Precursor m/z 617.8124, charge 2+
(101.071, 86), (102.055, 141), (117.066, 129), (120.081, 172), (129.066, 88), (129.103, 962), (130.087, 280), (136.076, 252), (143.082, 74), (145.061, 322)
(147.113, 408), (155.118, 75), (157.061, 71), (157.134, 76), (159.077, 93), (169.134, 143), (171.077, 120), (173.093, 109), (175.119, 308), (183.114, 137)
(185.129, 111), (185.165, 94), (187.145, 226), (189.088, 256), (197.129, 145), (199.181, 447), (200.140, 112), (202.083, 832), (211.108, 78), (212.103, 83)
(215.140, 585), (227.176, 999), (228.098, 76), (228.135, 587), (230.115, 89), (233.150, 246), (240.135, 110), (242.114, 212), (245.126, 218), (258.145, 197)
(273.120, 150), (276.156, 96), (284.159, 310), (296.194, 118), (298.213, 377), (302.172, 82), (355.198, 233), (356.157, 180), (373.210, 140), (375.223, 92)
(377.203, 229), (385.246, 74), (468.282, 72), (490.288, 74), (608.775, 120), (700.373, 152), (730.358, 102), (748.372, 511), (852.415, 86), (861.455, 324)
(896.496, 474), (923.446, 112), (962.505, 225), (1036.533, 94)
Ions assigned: y1+ +K = 147.113, y2+ +E = 276.156, y3+ +T = 377.203, y4+ +L = 490.288, y6+ +EE = 748.372, y7+ +I = 861.455, y8+ +T = 962.505, b2+ +SG = 145.061, b3+ +G = 202.083, b4+ +A = 273.120, y1-H2O+ = 129.103, y1-NH3+ = 130.087, y2-H2O+ = 258.145, y6-H2O+ = 730.358, b5-H2O+ = 356.157, a2+ = 117.066, a4+ = 245.126, internal GAT-H2O = 212.103, internal GAT = 230.115, imm(E) = 102.055
Rank 1: SGGATIEELTEK (confidence 99%)
Modifications: none; Precursor mass error: +1.1 ppm; Cleavages seen: 9 of 11; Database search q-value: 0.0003; From protein: Protein SON (SON, P18583); Location: 2097-2108; Species: Homo sapiens; Neutral mass: 1233.610 Da; Order taken from the database: S1-G2

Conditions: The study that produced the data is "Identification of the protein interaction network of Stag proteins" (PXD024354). The sample was sourced from Homo sapiens. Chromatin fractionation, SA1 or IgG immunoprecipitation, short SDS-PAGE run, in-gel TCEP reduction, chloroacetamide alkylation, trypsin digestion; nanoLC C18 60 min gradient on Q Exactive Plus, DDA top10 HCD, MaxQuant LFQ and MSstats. Recorded for this sample: strain: HCT116 RAD21-mAID-mClover OsTIR1; material: chromatin-bound protein immunoprecipitate. Proteolysis was carried out with trypsin. Where isotope peaks gave a fragment's charge, it was converted to its singly charged m/z.